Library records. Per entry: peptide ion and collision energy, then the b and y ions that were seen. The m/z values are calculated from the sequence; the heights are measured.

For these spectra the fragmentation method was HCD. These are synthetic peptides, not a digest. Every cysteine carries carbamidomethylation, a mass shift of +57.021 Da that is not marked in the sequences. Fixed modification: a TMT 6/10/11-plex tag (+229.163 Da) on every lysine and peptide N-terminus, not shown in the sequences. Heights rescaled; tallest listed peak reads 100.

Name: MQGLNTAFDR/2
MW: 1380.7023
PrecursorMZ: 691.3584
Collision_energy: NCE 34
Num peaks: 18
175.119 100 y1
290.146 4 y2
361.211 29 b1
437.214 3 y3
489.269 15 b2
508.251 6 y4
546.291 15 b3
609.299 5 y5
659.375 25 b4
723.342 5 y6
773.418 15 b5
836.426 3 y7
874.465 10 b6
893.448 15 y8
945.503 13 b7
1021.506 13 y9
1092.571 3 b8
1207.598 22 b9

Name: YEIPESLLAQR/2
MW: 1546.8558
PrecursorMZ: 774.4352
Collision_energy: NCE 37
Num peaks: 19
175.119 35 y1
303.178 5 y2
374.215 6 y3
393.234 25 b1
457.259 1 y8^2+
487.299 5 y4
522.276 100 b2
600.383 4 y5
635.360 57 b3
687.415 24 y6
816.457 10 y7
861.456 12 b5
913.510 69 y8
948.488 20 b6
1026.594 23 y9
1061.572 15 b7
1155.637 18 y10
1174.656 7 b8
1245.693 4 b9

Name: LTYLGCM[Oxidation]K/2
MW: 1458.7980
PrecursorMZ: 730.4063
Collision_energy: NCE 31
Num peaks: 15
343.254 100 b1
376.276 30 y1
427.227 2 y5^2+
444.302 60 b2
523.311 4 y2
607.365 65 b3
683.342 9 y3
720.449 84 b4
740.363 59 y4
777.471 19 b5
853.447 28 y5
937.501 14 b6
1016.511 28 y6
1084.537 3 b7
1117.558 60 y7

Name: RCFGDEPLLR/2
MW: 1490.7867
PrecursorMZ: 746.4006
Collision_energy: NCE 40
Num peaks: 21
175.119 100 y1
288.203 11 y2
386.271 14 b1
401.287 2 y3
433.213 67 b5^2+
497.734 17 b6^2+
498.340 73 y4
546.261 29 b7^2+
602.803 10 b8^2+
627.382 51 y5
659.345 7 b9^2+
742.409 2 y6
750.392 7 b4
799.431 5 y7
865.419 76 b5
946.499 8 y8
994.461 16 b6
1091.514 1 b7
1106.530 14 y9
1204.598 7 b8
1317.682 12 b9